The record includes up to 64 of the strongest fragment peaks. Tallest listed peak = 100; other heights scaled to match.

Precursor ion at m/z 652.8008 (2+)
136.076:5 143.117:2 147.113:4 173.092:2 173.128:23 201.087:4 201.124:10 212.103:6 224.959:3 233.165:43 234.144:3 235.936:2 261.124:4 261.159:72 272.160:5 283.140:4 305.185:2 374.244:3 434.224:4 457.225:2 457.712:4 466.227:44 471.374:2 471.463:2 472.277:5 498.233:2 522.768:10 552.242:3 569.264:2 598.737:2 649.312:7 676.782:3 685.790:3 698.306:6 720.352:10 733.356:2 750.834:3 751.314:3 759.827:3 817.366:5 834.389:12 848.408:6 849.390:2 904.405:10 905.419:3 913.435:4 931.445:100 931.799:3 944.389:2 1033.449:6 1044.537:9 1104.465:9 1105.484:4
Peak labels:
m/z 136.076: imm(Y)
m/z 147.113: y1
m/z 173.128: a2
m/z 201.124: b2
m/z 272.160: b3
m/z 305.185: y3
m/z 817.366: y7
m/z 904.405: y8
m/z 1033.449: y9
m/z 1104.465: y10
Call: SLAESYFDSTGK
Match confidence: 0.99
PTMs: none; Chemical formula: C57H85N13O22; Calculated mass: 1303.5932 Da; Species: Cricetulus griseus; Order not fixed by the main ion series: S1-L2, Y6-S9, T10-G11
Apparently also in the isolation window: FLIPNASQAESK (2+), giving y2 234.144, b2 261.159, b3 374.244, y4 434.224, y6 649.312, y7 720.352, y9 931.445, y10 1044.537

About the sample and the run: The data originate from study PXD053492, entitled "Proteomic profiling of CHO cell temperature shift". The sample under study is from Cricetulus griseus. The study asks how lowering culture temperature changes the proteome of a monoclonal antibody-producing CHO-K1 cell line. Shake-flask cultures were grown at 37 °C, and after 48 h some flasks were shifted to 31 °C while the others stayed at 37 °C. Cells were sampled for label-free LC-MS/MS proteomics. Sample details: strain: CHO-K1 (monoclonal antibody producing); material: cells; medium: SFM-II; treatment: 37 °C (no shift). enzyme=trypsin. Instrument: Orbitrap Eclipse (fragmentation by HCD).